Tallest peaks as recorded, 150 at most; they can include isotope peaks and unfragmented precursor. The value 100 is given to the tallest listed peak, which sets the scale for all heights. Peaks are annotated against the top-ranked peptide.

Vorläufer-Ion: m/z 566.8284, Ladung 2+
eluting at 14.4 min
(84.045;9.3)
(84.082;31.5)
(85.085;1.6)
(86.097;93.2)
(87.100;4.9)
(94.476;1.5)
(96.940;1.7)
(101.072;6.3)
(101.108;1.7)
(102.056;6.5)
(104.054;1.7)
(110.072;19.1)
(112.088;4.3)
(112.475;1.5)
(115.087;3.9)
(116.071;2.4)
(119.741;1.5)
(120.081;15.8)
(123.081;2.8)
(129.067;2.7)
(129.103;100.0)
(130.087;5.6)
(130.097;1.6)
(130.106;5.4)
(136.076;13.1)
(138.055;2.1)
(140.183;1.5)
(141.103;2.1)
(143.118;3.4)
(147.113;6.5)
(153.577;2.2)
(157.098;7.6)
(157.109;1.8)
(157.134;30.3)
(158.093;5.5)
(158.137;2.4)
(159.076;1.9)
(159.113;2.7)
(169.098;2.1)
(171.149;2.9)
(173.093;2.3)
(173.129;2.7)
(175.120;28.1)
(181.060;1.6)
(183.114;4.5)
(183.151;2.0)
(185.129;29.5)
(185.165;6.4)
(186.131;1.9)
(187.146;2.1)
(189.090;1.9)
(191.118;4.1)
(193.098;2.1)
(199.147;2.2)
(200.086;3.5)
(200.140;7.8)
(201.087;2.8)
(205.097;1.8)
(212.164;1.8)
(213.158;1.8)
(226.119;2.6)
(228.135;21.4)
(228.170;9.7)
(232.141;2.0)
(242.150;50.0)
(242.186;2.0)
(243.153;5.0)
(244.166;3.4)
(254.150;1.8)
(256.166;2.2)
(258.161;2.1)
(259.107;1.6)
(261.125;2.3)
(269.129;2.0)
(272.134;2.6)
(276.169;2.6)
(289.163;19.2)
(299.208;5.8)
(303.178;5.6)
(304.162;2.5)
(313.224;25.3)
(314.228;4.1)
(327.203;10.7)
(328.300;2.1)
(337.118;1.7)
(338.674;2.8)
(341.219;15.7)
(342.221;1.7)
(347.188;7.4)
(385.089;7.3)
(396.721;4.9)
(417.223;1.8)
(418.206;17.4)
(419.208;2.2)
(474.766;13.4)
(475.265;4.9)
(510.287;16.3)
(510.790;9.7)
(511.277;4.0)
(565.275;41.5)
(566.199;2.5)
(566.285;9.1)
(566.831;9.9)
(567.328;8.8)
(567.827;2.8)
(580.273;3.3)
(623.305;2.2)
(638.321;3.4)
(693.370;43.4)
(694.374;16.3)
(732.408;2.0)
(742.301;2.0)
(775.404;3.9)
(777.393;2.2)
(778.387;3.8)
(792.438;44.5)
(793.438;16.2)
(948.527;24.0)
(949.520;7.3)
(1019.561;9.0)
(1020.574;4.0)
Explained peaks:
| m/z | ion |
|---|---|
| 175.12 | y1 +R |
| 232.14 | y2 +G |
| 289.16 | y3 +G |
| 418.21 | y4 +E |
| 693.37 | y6 +KF |
| 347.19 | y6^2+ |
| 792.44 | y7 +V |
| 396.72 | y7^2+ |
| 948.53 | y9 +GV |
| 474.77 | y9^2+ |
| 1019.56 | y10 +A |
| 510.29 | y10^2+ |
| 185.13 | b2 +IA |
| 242.15 | b3 +G |
| 341.22 | b4 +V |
| 157.11 | y1-H2O |
| 158.09 | y1-NH3 |
| 272.13 | y3-NH3 |
| 338.67 | y6-NH3^2+ |
| 157.13 | a2 |
| 313.22 | a4 |
| 566.83 | precursor^2+ |
| 101.07 | int AG-CO |
| 129.07 | int AG |
| 129.10 | int GV-CO |
| 157.10 | int GV |
| 228.14 | int AGV |
| 228.17 | int VK |
| 256.17 | int GVV |
| 276.17 | int KF |
| 327.20 | int AGVV |
| 84.05 | Imm-E-H2O |
| 84.08 | Imm-K-NH3 |
| 86.10 | Imm-L/I |
| 101.11 | Imm-K |
| 102.06 | Imm-E |
| 112.09 | Imm-R-NH3 |
| 120.08 | Imm-F |
| 85.09 | Imm-K-NH3 13C |
| 87.10 | Imm-L/I 13C |
| 130.11 | int GV-CO 13C |
| 158.14 | a2 13C |
| 186.13 | b2 13C |
| 243.15 | b3 13C |
| 314.23 | a4 13C |
| 342.22 | b4 13C |
| 419.21 | y4 13C |
| 475.27 | y9^2+ 13C |
| 510.79 | y10^2+ 13C |
| 567.33 | precursor^2+ 13C |
| 567.83 | precursor^2+ 13C2 |
| 694.37 | y6 13C |
| 793.44 | y7 13C |
Possible sequences: {"IAGVVKFEGGR": "99%"}
Modified residues: none; Chemical formula: C51H85N15O14; Calculated mass: 1131.6400 Da; Error: +1.9 ppm; Backbone bonds with an ion: 9 of 10; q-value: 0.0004; Protein: Large ribosomal subunit protein bL27 (rpmA, A0A0K2G8Y6); Organism: Nitrospira moscoviensis; Order taken from the database: K6-F7

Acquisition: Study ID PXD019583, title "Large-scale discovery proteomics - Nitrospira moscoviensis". In terms of species, the sample is from Nitrospira moscoviensis. Recorded for this sample: strain: M-1; genome: NZ_CP011801.1; material: cells; medium: NOB mineral salts medium with nitrite; setting: membrane bioreactor, steady state; extract: membrane protein fraction (DDM solubilised). Protein cleavage by trypsin. Measured on Q Exactive.